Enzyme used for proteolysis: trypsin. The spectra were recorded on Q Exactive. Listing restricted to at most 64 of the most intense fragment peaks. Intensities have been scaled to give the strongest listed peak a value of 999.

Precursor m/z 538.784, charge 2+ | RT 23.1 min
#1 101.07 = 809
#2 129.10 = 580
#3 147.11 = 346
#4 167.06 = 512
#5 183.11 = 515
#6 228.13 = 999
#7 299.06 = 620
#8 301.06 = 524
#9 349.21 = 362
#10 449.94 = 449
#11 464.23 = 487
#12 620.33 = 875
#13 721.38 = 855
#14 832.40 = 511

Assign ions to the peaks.
228.13 is b(3), 620.33 is y(6), 721.38 is y(7), 101.07 is a(2), 129.10 is y(1)-H2O, 832.40 is y(8)-NH3, 464.23 is y(4), 349.21 is y(3), 147.11 is y(1)

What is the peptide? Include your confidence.
GAVQTGVDTTK (99%)

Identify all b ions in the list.
b3.